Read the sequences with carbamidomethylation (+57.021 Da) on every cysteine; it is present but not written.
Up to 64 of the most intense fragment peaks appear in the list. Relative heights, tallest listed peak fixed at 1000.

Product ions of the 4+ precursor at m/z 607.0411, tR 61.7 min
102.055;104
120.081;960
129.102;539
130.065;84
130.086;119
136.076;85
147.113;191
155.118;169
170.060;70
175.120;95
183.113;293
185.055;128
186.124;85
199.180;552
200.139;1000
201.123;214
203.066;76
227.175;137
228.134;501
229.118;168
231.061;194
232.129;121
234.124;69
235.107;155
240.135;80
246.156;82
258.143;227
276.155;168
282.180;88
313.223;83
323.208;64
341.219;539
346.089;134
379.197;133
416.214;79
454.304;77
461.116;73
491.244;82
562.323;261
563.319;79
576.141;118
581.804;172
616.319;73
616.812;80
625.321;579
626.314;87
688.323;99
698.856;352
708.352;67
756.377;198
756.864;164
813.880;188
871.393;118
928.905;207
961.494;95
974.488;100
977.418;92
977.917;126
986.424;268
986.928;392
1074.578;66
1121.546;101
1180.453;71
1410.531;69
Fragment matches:
mz,ion
147.113,y1
276.155,y2
562.323,y5
581.804,y10²⁺
625.321,y11²⁺
698.856,y12²⁺
756.377,y13²⁺
813.880,y14²⁺
871.393,y15²⁺
928.905,y16²⁺
986.424,y17²⁺
228.134,b2
341.219,b3
454.304,b4
129.102,y1-H2O
130.086,y1-NH3
258.143,y2-H2O
616.319,y11-H2O²⁺
616.812,y11-NH3²⁺
977.418,y17-H2O²⁺
977.917,y17-NH3²⁺
323.208,b3-H2O
200.139,a2
313.223,a3
186.124,internal-GK
199.180,internal-LL-CO
201.123,internal-ID-CO
203.066,internal-DD-CO
227.175,internal-LL
229.118,internal-ID
231.061,internal-DD
235.107,internal-FS
346.089,internal-DDD
416.214,internal-TGKE
461.116,internal-DDDD
102.055,Imm-E
120.081,Imm-F
986.928,y17²⁺ M+1
Suggested sequence: NLLIDDDDDFSTIRDDTGKEK
Posterior probability: 99%
Next best: none
Theoretical neutral mass: 2424.1292 Da
Matched intensity: 78%
Bond coverage: 13 of 20
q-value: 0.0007
Precursor neutral mass: 2424.135 Da

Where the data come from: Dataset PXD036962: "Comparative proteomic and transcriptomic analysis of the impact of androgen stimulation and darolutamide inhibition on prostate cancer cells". The sample analysed here came from Homo sapiens. Sample details: strain: VCaP; material: prostate cancer cell line. The peptides come from proteins digested with trypsin. MS instrument: Q Exactive Plus | fragmentation: HCD.